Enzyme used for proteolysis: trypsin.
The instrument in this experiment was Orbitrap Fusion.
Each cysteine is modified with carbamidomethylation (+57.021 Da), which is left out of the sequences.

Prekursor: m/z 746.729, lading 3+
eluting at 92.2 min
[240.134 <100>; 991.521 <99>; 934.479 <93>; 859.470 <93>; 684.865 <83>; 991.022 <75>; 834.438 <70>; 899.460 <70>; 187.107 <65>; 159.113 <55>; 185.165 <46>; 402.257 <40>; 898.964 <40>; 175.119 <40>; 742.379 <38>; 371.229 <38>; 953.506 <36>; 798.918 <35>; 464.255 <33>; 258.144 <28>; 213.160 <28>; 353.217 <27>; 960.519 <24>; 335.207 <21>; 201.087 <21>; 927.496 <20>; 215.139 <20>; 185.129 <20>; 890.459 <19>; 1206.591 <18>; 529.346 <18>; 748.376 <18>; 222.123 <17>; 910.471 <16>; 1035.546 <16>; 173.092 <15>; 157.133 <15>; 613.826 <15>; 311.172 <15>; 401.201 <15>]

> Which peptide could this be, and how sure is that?
EKLAEAIDAAGIEPELADARR
Match confidence: 0.99
Also possible: n/a

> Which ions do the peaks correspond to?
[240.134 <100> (b2-H2O); 991.521 <99> (y19^2+ M+1); 934.479 <93> (y18^2+); 859.470 <93> (?); 684.865 <83> (y13^2+); 991.022 <75> (y19^2+); 834.438 <70> (y16^2+); 899.460 <70> (y17^2+ M+1); 187.107 <65> (?); 159.113 <55> (?); 185.165 <46> (?); 402.257 <40> (y3); 898.964 <40> (y17^2+); 175.119 <40> (y1); 742.379 <38> (y14^2+); 371.229 <38> (b3); 953.506 <36> (?); 798.918 <35> (y15^2+); 464.255 <33> (y8^2+); 258.144 <28> (b2); 213.160 <28> (?); 353.217 <27> (b3-H2O); 960.519 <24> (?); 335.207 <21> (?); 201.087 <21> (internal-AE); 927.496 <20> (y8); 215.139 <20> (?); 185.129 <20> (internal-LA); 890.459 <19> (?); 1206.591 <18> (?); 529.346 <18> (?); 748.376 <18> (?); 222.123 <17> (?); 910.471 <16> (y8-NH3); 1035.546 <16> (?); 173.092 <15> (internal-AE-CO); 157.133 <15> (internal-LA-CO); 613.826 <15> (y11^2+); 311.172 <15> (?); 401.201 <15> (?)]
Another precursor seems to contribute: SVVDMTPATMGALAK [z=2] - b2 187.107, b4 401.201, y9 859.470, y10 960.519, y12 1206.591